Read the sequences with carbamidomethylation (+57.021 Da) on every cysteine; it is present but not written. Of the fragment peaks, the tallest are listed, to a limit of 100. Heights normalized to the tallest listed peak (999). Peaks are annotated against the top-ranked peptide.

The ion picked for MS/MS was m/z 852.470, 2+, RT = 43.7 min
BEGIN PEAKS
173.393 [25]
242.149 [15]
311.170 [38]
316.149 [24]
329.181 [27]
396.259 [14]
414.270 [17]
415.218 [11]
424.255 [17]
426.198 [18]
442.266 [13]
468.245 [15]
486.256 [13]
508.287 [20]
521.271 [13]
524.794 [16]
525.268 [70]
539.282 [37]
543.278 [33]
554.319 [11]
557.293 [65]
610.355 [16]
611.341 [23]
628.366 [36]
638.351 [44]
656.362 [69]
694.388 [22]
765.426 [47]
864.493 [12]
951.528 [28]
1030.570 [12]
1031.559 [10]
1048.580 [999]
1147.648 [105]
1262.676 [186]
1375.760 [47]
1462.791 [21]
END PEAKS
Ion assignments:
y4: 508.287
y6 +SV: 694.388
y7 +A: 765.426
y8 +V: 864.493
y9 +S: 951.528
y10 +P: 1048.580
y10++: 524.794
y11 +V: 1147.648
y12 +D: 1262.676
y13 +L: 1375.760
y14 +S: 1462.791
b3 +AGL: 242.149
b4 +S: 329.181
b5 +L: 442.266
b6 +D: 557.293
b7 +V: 656.362
y10-H2O: 1030.570
y10-NH3: 1031.559
b4-H2O: 311.170
b5-H2O: 424.255
b6-H2O: 539.282
b7-H2O: 638.351
a5: 414.270
a7: 628.366
internal-SLD: 316.149
internal-SLDV: 415.218
Rank 1: AGLSLDVPSVASVFVSR
ID confidence: 0.99
Molecular formula: C76H126N20O24 | Protein: Transaldolase (tal, A0A0D8FYC5) | Neutral mass: 1702.925 Da | Stretches of unproven order: A1-L3, S12-V13, F14-R17

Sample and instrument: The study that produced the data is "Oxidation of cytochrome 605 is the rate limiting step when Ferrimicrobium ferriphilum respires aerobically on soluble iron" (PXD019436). Sample: Ferrimicrobium acidiphilum DSM 19497. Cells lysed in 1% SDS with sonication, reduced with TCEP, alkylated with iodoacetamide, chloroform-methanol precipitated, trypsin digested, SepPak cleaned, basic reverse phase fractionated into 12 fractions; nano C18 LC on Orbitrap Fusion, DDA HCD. Digestion protease: trypsin. Instrument used: Orbitrap Fusion. Fragmentation used: HCD.